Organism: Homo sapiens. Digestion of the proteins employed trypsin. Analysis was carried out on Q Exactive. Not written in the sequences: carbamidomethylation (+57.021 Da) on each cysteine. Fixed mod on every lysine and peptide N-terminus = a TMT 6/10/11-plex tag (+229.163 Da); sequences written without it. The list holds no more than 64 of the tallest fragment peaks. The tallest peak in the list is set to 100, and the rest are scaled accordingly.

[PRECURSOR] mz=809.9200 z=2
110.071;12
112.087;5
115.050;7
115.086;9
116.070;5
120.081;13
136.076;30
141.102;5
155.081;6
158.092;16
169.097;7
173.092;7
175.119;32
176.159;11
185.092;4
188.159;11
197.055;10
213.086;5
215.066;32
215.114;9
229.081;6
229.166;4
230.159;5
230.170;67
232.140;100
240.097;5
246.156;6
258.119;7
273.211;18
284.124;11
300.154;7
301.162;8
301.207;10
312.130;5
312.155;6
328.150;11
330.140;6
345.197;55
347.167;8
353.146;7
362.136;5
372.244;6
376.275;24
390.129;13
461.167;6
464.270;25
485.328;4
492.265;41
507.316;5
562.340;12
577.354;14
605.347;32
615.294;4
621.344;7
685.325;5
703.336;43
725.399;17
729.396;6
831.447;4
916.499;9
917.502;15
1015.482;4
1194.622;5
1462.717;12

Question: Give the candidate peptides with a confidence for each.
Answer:
* DFLPVDPATSN(deam)GR, probability 99%

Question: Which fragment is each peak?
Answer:
y1: 175.119
y2: 232.140
y3: 347.167
y7: 703.336
b1: 345.197
b2: 492.265
b3: 605.347
b6: 916.499
y1-NH3: 158.092
y2-NH3: 215.114
y3-NH3: 330.140
y7-H2O: 685.325
a2: 464.270
a3: 577.354
PA-CO internal: 141.102
AT-H2O internal: 155.081
PA internal: 169.097
AT internal: 173.092
DP-CO internal: 185.092
DP internal: 213.086
DPA internal: 284.124
PVD internal: 312.155
immonium R-NH3: 112.087
immonium F: 120.081
whole tag: 230.170

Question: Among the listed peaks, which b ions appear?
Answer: b1, b2, b3 and b6.

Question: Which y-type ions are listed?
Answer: y1, y2, y3 and y7.

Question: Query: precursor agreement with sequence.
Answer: Calculated m/z 809.9173 implies an error of +3.3 ppm.